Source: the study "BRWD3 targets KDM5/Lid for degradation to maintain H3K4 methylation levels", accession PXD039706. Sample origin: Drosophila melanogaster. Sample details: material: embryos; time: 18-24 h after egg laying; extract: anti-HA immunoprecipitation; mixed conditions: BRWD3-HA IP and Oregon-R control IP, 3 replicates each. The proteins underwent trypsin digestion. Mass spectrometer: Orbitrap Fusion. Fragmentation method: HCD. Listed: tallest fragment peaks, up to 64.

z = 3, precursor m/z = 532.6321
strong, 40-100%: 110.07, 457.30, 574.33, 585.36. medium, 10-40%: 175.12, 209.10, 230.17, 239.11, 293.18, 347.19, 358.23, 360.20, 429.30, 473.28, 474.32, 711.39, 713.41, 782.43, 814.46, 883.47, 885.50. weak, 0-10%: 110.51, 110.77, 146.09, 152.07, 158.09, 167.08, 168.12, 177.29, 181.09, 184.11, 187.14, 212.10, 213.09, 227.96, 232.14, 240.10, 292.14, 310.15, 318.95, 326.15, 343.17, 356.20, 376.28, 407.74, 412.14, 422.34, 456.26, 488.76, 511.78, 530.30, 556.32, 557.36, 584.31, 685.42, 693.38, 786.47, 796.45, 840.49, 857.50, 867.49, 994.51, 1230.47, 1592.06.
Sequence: [+229.1629]-AGVQQTAHTIQGR, 0.99
Monoisotopic mass: 1594.8742 Da
Precursor error: +0.1 ppm
Intensity explained: 83%
Bonds covered: 11 of 12
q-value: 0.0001
Protein match: Vinculin (Vinc, O46037)
Location: 376-388
Organism: Drosophila melanogaster
Measured neutral mass: 1594.874 Da
Assigned peaks: 110.07: immonium H, 158.09: y1-NH3, 175.12: y1, 209.10: int AH, 230.17: whole tag, 232.14: y2, 239.11: int HT, 292.14: int TAH-H2O, 310.15: int TAH, 343.17: y3-NH3, 347.19: y6-H2O++, 356.20: y6++, 358.23: b2, 360.20: y3, 429.30: a3, 456.26: y4-NH3, 457.30: b3, 473.28: y4, 511.78: b8++, 556.32: y5-H2O, 557.36: a4, 574.33: y5, 585.36: b4, 685.42: a5, 693.38: y6-H2O, 711.39: y6, 713.41: b5, 782.43: y7, 786.47: a6, 796.45: b6-H2O, 814.46: b6, 857.50: a7, 867.49: b7-H2O, 883.47: y8, 885.50: b7, 994.51: y9-NH3